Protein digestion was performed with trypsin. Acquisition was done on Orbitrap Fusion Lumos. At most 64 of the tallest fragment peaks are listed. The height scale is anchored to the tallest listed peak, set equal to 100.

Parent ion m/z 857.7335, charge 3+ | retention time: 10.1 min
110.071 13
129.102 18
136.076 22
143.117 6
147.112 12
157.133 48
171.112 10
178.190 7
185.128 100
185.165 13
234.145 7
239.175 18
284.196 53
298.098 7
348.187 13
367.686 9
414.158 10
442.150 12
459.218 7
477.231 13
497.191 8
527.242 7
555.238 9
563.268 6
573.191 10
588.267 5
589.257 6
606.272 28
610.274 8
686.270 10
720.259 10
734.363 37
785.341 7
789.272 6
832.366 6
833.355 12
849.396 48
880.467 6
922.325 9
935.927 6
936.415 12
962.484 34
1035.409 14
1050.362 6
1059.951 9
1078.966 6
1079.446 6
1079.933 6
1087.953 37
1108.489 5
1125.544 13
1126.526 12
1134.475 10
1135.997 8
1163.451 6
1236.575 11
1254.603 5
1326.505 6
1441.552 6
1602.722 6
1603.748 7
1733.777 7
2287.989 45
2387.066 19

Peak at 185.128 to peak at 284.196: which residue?
A difference of 99.068 is observed; it matches valine (V), residue mass 99.068.

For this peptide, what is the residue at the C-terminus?
The residue is lysine (K).

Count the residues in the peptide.
It contains 22 residues.

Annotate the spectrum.
y1 +K 147.11 | y2 +S 234.15 | y3 +N 348.19 | y4 +E 477.23 | y5 +E 606.27 | y6 +K 734.36 | y6++ 367.69 | y7 +D 849.40 | y8 +L 962.48 | y9 +Y 1125.54 | y9++ 563.27 | y13 1602.72 | y14 +M 1733.78 | y15++ +H 935.93 | y18++ +GSC[+57.0215] 1087.95 | y19 +L 2287.99 | y20 +V 2387.07 | b2 +LA 185.13 | b3 +V 284.20 | y1-H2O 129.10 | y4-H2O 459.22 | y5-H2O 588.27 | y7-NH3 832.37 | y10-NH3 1236.58 | y18-H2O++ 1078.97 | y18-NH3++ 1079.45 | y19-NH3++ 1136.00 | a2 157.13 | int(AV-CO) 143.12 | int(AV) 171.11 | int(C[+57.0215]H) 298.10 | int(GSC[+57.0215]H) 442.15 | imm H 110.07 | imm Y 136.08

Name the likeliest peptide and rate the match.
LAVLGSC[+57.0215]HMFSDQYLDKEENSK - near certain

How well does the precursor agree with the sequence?
With a calculated m/z of 857.7333, the error comes to +0.2 ppm.